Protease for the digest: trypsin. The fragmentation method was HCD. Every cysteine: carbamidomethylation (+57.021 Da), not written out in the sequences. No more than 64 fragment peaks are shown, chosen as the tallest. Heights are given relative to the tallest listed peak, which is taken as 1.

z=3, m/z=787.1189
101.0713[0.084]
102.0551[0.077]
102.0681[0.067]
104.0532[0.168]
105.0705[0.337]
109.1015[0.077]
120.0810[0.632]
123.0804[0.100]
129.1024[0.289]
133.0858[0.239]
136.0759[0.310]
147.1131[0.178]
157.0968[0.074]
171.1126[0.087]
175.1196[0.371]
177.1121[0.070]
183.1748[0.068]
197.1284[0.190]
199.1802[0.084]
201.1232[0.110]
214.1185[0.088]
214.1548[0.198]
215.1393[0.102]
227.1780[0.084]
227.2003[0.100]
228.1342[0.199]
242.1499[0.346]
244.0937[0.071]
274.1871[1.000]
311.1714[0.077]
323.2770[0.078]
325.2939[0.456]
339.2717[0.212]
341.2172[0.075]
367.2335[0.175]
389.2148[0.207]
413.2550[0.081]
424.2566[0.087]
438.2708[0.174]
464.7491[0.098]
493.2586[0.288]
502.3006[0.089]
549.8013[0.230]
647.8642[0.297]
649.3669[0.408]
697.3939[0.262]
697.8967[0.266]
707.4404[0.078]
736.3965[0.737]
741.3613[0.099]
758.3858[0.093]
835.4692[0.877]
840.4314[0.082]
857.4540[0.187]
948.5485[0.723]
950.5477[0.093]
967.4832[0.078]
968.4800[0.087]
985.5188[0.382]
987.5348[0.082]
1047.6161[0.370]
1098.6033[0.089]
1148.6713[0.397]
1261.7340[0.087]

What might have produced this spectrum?
QLMSQVAVAGLLTVLVSFLDVR
Est. probability: 0.99

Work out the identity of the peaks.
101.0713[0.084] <a1>
102.0551[0.077] <unknown>
102.0681[0.067] <unknown>
104.0532[0.168] <immonium M>
105.0705[0.337] <unknown>
109.1015[0.077] <unknown>
120.0810[0.632] <immonium F>
123.0804[0.100] <unknown>
129.1024[0.289] <unknown>
133.0858[0.239] <unknown>
136.0759[0.310] <unknown>
147.1131[0.178] <unknown>
157.0968[0.074] <unknown>
171.1126[0.087] <internal VA>
175.1196[0.371] <y1>
177.1121[0.070] <unknown>
183.1748[0.068] <unknown>
197.1284[0.190] <internal LT-H2O>
199.1802[0.084] <unknown>
201.1232[0.110] <internal TV>
214.1185[0.088] <unknown>
214.1548[0.198] <a2>
215.1393[0.102] <internal LT>
227.1780[0.084] <unknown>
227.2003[0.100] <unknown>
228.1342[0.199] <internal QV>
242.1499[0.346] <b2>
244.0937[0.071] <unknown>
274.1871[1.000] <y2>
311.1714[0.077] <unknown>
323.2770[0.078] <unknown>
325.2939[0.456] <unknown>
339.2717[0.212] <unknown>
341.2172[0.075] <internal VAVA>
367.2335[0.175] <unknown>
389.2148[0.207] <y3>
413.2550[0.081] <unknown>
424.2566[0.087] <unknown>
438.2708[0.174] <unknown>
464.7491[0.098] <unknown>
493.2586[0.288] <unknown>
502.3006[0.089] <y4>
549.8013[0.230] <unknown>
647.8642[0.297] <unknown>
649.3669[0.408] <y5>
697.3939[0.262] <unknown>
697.8967[0.266] <unknown>
707.4404[0.078] <y13-H2O^2>
736.3965[0.737] <y6>
741.3613[0.099] <b7-NH3>
758.3858[0.093] <b7>
835.4692[0.877] <y7>
840.4314[0.082] <b8-NH3>
857.4540[0.187] <b8>
948.5485[0.723] <y8>
950.5477[0.093] <unknown>
967.4832[0.078] <unknown>
968.4800[0.087] <b10-NH3>
985.5188[0.382] <b10>
987.5348[0.082] <unknown>
1047.6161[0.370] <y9>
1098.6033[0.089] <b11>
1148.6713[0.397] <y10>
1261.7340[0.087] <y11>

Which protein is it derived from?
26S proteasome non-ATPase regulatory subunit 2 (PSMD2, Q13200), residues 786 to 807.

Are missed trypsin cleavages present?
It has none.